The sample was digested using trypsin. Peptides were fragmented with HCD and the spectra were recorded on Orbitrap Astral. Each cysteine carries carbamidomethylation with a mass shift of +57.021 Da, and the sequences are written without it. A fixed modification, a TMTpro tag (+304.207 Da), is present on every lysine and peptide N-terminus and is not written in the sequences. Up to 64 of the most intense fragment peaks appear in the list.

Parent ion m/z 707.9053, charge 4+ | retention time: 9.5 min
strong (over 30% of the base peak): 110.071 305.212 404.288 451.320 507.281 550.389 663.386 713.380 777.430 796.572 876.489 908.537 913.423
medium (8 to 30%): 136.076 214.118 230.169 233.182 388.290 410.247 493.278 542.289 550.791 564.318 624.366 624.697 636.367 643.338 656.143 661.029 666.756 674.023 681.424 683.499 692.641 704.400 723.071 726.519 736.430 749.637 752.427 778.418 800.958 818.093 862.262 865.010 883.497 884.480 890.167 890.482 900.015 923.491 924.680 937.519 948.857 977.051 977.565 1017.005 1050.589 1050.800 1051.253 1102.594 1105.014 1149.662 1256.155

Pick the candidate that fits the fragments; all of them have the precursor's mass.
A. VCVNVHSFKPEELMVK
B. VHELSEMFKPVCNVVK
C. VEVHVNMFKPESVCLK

Option A: VCVNVHSFKPEELMVK. b and y ions matched to peaks: 14 for A, 3 for B and 2 for C.

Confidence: 0.99
Assignments: 110.071: immonium H | 214.118: int(VN) | 404.288: b1 | 451.320: y1 | 507.281: b6++ | 542.289: b7-NH3++ | 550.389: y2 | 550.791: b7++ | 564.318: b2 | 663.386: b3 | 681.424: y3 | 777.430: b4 | 865.010: y9++ | 876.489: b5 | 900.015: y10-NH3++ | 908.537: y10++ | 977.051: y11++ | 1149.662: y7